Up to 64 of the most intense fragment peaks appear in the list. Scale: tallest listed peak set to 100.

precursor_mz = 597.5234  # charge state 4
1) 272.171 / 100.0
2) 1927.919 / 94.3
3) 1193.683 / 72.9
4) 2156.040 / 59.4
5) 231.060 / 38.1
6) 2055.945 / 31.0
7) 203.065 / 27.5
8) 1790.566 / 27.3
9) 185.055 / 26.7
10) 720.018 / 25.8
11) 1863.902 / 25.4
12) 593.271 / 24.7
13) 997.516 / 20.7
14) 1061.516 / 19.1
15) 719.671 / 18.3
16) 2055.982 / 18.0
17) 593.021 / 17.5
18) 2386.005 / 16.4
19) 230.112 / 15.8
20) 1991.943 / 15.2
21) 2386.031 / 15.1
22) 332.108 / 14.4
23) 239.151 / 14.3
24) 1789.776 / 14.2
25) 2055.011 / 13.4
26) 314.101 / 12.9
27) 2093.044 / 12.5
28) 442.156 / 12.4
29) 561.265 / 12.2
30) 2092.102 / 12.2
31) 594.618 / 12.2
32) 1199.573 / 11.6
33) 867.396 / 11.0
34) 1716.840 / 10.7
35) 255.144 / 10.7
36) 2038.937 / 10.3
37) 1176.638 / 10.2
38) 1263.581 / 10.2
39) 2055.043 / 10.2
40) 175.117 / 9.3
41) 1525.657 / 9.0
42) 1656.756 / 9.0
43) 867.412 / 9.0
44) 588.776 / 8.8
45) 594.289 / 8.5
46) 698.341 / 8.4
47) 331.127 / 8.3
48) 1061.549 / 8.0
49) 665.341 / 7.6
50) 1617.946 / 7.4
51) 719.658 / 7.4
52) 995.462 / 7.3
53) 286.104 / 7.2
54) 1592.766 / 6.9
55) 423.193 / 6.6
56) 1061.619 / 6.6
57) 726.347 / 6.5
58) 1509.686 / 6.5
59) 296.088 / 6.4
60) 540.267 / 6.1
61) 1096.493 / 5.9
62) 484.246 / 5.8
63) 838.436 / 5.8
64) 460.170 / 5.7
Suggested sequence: DDTQFVRFDSDAASQRM[Oxidation]EPR (prob. 0.99)
Molecular formula: C98H151N31O37S
Calculated monoisotopic mass: 2386.0608 Da
Bonds covered: 11 of 19
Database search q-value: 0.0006
Protein's organism: Homo sapiens
Observed mass: 2386.064 Da
Explained peaks:
175.117 → y1
203.065 → a2
230.112 → int TQ
231.060 → b2
255.144 → y2-NH3
272.171 → y2
314.101 → b3-H2O
332.108 → b3
423.193 → b7-NH3++
442.156 → b4-H2O
460.170 → b4
561.265 → y14+++
588.776 → y10++
593.021 → parent-H2O++++
593.271 → parent-NH3++++
594.289 → y15+++
594.618 → y15+++ 13C
719.671 → y18+++
997.516 → y9-CH4SO
1061.516 → y9
1199.573 → y11-CH4SO
1263.581 → y11
1525.657 → y13
1716.840 → y15-CH4SO
1863.902 → y16-CH4SO
1927.919 → y16
2038.937 → y17-NH3
2055.982 → y17

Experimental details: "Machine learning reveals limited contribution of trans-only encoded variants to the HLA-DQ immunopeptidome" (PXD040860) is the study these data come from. The biological material was derived from Homo sapiens. No protease was used to prepare these peptides. The instrument was TripleTOF 5600.